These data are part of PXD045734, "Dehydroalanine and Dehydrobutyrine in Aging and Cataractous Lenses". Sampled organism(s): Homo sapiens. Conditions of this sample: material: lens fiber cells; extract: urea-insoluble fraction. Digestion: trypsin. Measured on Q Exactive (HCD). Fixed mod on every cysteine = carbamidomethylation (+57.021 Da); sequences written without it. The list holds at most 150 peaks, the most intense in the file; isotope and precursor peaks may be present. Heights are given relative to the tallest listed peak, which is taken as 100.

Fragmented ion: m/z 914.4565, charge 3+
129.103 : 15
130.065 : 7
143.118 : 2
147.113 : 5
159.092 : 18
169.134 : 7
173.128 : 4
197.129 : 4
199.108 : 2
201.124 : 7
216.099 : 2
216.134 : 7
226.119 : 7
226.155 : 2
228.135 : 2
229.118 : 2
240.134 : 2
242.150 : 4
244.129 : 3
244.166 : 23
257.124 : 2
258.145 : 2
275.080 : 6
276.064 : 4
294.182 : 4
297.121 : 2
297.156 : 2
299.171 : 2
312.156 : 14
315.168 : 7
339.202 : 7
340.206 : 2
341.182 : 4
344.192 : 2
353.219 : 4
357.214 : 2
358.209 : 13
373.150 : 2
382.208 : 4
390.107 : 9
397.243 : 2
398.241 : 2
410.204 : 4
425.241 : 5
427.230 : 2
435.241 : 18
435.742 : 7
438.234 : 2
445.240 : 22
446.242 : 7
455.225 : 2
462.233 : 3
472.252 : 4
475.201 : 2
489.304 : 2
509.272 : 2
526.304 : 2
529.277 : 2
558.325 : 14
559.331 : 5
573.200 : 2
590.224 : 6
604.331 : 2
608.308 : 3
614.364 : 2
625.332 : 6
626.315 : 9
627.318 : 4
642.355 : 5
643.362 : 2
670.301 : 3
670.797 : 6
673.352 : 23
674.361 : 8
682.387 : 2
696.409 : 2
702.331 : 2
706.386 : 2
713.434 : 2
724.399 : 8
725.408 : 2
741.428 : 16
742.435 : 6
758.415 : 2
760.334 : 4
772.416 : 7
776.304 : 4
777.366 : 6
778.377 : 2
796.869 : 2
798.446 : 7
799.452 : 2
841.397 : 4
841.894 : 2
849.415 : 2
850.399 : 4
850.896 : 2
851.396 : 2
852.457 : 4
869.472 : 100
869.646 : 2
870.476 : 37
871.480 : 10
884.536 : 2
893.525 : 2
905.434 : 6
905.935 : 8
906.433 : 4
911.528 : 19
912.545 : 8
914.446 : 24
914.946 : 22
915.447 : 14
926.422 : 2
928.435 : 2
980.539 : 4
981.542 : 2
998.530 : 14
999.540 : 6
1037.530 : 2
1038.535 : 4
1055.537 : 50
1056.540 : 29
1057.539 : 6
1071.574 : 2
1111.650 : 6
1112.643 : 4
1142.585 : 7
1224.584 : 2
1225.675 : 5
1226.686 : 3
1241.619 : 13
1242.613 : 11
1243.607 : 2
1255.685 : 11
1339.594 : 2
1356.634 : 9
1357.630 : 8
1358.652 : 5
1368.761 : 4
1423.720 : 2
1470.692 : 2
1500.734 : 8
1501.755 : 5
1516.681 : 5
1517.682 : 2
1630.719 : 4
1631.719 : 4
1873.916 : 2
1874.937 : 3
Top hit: SKQQGLVGISLNCDWGEPVDISNPK
Probability: 99%
Modifications: only the fixed ones
Molecular formula: C118H189N33O40S
Calculated mass: 2740.3490 Da
Mass error: -0.5 ppm
Backbone bonds with an ion: 21 of 24
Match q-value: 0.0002
From protein: Lactase-like protein (LCTL, Q6UWM7)
Position in protein: 250-274
Observed mass: 2740.348 Da
Ion assignments:
m/z 129.10: y1-H2O
m/z 147.11: y1
m/z 159.09: Imm-W
m/z 169.13: internal PV-CO
m/z 173.13: internal IS-CO
m/z 197.13: internal PV
m/z 199.11: b2-NH3
m/z 201.12: internal IS
m/z 216.13: b2
m/z 226.16: y2-H2O
m/z 228.14: internal LN
m/z 229.12: internal DI
m/z 240.13: internal GIS-H2O
m/z 244.17: y2
m/z 257.12: internal QQ
m/z 258.15: internal GIS
m/z 275.08: internal NC
m/z 276.06: internal CD
m/z 297.16: internal SLN-H2O
m/z 299.17: internal QGL
m/z 312.16: internal PVD
m/z 315.17: internal SLN
m/z 341.18: y3-NH3
m/z 344.19: b3
m/z 357.21: internal VGIS
m/z 358.21: y3
m/z 373.15: internal WGE
m/z 390.11: internal NCD
m/z 398.24: internal QGLV
m/z 425.24: internal PVDI
m/z 427.23: y4-H2O
m/z 435.24: y8++
m/z 435.74: y8++ M+1
m/z 445.24: y4
m/z 446.24: y4 M+1
m/z 455.23: b4-NH3
m/z 472.25: b4
m/z 475.20: internal SLNC
m/z 529.28: b5
m/z 558.33: y5
m/z 559.33: y5 M+1
m/z 614.36: a6
m/z 625.33: b6-NH3
m/z 626.32: internal PVDISN
m/z 627.32: internal PVDISN M+1
m/z 642.36: b6
m/z 643.36: b6 M+1
m/z 673.35: y6
m/z 674.36: y6 M+1
m/z 713.43: a7
m/z 724.40: b7-NH3
m/z 725.41: b7-NH3 M+1
m/z 741.43: b7
m/z 742.44: b7 M+1
m/z 772.42: y7
m/z 798.45: b8
m/z 799.45: b8 M+1
m/z 869.47: y8
m/z 870.48: y8 M+1
m/z 871.48: y8 M+2
m/z 893.53: b9-H2O
m/z 911.53: b9
m/z 928.44: b17-NH3++
m/z 1037.53: y10-H2O
m/z 1055.54: y10
m/z 1056.54: y10 M+1
m/z 1057.54: y10 M+2
m/z 1111.65: b11
m/z 1224.58: y11-NH3
m/z 1225.68: b12
m/z 1226.69: b12 M+1
m/z 1241.62: y11
m/z 1242.61: y11 M+1
m/z 1243.61: y11 M+2
m/z 1356.63: y12
m/z 1357.63: y12 M+1
m/z 1500.73: b14
m/z 1516.68: y13
m/z 1517.68: y13 M+1
m/z 1630.72: y14
m/z 1631.72: y14 M+1